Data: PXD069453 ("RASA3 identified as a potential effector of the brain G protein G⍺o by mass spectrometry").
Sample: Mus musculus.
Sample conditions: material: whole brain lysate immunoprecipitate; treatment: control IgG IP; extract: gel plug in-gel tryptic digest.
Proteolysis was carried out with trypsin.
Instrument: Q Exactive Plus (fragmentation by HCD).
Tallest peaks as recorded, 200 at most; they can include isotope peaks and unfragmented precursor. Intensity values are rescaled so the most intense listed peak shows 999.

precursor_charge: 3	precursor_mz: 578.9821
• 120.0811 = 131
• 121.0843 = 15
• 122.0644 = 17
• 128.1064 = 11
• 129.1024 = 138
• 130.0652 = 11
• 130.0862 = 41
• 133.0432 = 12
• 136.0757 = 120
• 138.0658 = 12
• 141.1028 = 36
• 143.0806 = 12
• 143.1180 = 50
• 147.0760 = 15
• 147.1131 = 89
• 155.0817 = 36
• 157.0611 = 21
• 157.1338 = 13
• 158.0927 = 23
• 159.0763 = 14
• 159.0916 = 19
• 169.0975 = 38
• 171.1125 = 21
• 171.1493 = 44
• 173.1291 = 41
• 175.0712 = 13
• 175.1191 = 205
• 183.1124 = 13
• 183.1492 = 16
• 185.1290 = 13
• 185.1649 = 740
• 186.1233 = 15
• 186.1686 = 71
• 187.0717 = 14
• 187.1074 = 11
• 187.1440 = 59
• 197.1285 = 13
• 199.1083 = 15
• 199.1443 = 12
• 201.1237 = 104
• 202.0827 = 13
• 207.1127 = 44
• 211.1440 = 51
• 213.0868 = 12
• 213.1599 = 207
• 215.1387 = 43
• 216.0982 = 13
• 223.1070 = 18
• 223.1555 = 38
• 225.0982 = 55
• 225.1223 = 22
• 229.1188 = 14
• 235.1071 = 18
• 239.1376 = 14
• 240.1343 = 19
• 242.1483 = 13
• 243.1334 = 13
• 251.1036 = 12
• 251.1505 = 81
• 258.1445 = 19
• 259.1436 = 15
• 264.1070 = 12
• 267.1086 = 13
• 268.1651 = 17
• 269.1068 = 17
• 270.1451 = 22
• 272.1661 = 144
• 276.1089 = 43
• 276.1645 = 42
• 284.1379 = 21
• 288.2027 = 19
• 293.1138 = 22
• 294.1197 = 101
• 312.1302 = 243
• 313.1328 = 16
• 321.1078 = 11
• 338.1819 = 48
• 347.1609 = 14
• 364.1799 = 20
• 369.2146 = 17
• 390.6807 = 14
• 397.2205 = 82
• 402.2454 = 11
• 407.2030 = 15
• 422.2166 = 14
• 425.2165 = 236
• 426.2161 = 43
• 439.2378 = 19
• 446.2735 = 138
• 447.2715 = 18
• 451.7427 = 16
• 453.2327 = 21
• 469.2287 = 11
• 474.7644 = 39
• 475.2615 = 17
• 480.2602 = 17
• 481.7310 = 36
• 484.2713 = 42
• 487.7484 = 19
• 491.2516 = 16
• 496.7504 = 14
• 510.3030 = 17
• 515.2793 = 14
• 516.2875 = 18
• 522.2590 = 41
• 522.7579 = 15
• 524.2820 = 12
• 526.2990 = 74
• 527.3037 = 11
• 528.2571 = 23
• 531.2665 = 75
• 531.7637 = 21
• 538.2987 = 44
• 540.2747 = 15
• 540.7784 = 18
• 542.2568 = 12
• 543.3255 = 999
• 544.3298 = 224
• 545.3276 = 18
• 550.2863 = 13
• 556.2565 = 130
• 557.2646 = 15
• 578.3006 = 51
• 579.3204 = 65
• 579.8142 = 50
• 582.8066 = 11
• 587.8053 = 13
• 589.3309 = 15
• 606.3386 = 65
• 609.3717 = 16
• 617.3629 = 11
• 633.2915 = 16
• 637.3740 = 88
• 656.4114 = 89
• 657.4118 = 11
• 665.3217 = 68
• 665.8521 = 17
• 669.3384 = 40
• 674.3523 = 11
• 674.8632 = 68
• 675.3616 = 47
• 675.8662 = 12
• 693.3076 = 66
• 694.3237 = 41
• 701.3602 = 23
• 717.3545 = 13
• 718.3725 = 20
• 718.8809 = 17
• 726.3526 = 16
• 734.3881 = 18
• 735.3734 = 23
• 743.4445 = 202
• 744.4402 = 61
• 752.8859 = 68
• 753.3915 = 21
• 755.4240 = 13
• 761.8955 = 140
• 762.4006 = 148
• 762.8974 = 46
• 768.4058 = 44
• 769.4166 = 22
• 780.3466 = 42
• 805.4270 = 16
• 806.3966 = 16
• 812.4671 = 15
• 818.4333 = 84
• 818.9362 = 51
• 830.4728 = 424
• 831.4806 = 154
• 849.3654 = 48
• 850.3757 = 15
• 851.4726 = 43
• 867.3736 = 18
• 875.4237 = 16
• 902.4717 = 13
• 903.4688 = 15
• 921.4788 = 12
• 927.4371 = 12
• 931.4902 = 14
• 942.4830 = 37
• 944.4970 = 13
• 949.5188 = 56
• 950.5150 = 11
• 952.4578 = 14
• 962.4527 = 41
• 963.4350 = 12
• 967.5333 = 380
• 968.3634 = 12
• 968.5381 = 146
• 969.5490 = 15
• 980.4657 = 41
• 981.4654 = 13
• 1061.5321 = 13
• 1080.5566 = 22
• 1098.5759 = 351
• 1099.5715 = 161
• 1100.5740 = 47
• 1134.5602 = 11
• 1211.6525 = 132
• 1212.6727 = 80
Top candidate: VLSSHLMHSSLPGLTR
Confidence: almost certain, 99%
Other possibilities: -
Chemical formula: C75H127N23O22S | Theoretical neutral mass: 1733.9247 Da | Cleavages seen: 14 of 15 | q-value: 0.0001 | Source protein: DmX-like protein 2 (Dmxl2, Q8BPN8) | Protein's organism: Mus musculus | Residues the ladder does not order: G13-L14
Peak annotations: y1 at 175.1191 | y2 at 276.1645 | y4 at 446.2735 | y5 at 543.3255 | y5²⁺ at 272.1661 | y6 at 656.4114 | y7 at 743.4445 | y8 at 830.4728 | y9 at 967.5333 | y9²⁺ at 484.2713 | y10 at 1098.5759 | y11 at 1211.6525 | y11²⁺ at 606.3386 | y12²⁺ at 674.8632 | y13²⁺ at 718.3725 | y14²⁺ at 761.8955 | y15²⁺ at 818.4333 | b2 at 213.1599 | b5 at 524.2820 | b6 at 637.3740 | b7 at 768.4058 | b8²⁺ at 453.2327 | b9²⁺ at 496.7504 | b10²⁺ at 540.2747 | y1-NH3 at 158.0927 | y2-NH3 at 259.1436 | y3-H2O²⁺ at 186.1233 | y5-NH3 at 526.2990 | y8-H2O at 812.4671 | y9-H2O at 949.5188 | y10-H2O at 1080.5566 | y10-H2O²⁺ at 540.7784 | y12-H2O²⁺ at 665.8521 | y14-H2O²⁺ at 752.8859 | b4-H2O at 369.2146 | b9-H2O²⁺ at 487.7484 | b10-H2O at 1061.5321 | b10-H2O²⁺ at 531.2665 | b11-H2O²⁺ at 587.8053 | a2 at 185.1649 | a6 at 609.3717 | int GL-CO at 143.1180 | int SS-CO at 147.0760 | int PG at 155.0817 | int SS-H2O at 157.0611 | int GL at 171.1125 | int LS-CO at 173.1291 | int SS at 175.0712 | int LS-H2O at 183.1124 | int LP-CO at 183.1492 | int LT-CO at 187.1440 | int LT-H2O at 197.1285 | int LS at 201.1237 | int LP at 211.1440 | int LT at 215.1387 | int HL-CO at 223.1555 | int SH at 225.0982 | int HL at 251.1505 | int LPG at 268.1651 | int MH at 269.1068 | int SSH-H2O at 294.1197 | int SSH at 312.1302 | int SHL at 338.1819 | int LSSH at 425.2165 | a2 M+1 at 186.1686 | int SSH M+1 at 313.1328 | int LSSH M+1 at 426.2161 | y5-NH3 M+1 at 527.3037 | b10-H2O²⁺ M+1 at 531.7637 | y5 M+1 at 544.3298 | y6 M+1 at 657.4118 | y12²⁺ M+1 at 675.3616 | y12²⁺ M+2 at 675.8662 | y13²⁺ M+1 at 718.8809 | y14-H2O²⁺ M+1 at 753.3915 | y14²⁺ M+1 at 762.4006 | y14²⁺ M+2 at 762.8974 | y15²⁺ M+1 at 818.9362 | y8 M+1 at 831.4806 | y9-H2O M+1 at 950.5150 | y9 M+1 at 968.5381 | y9 M+2 at 969.5490 | y10 M+1 at 1099.5715 | y10 M+2 at 1100.5740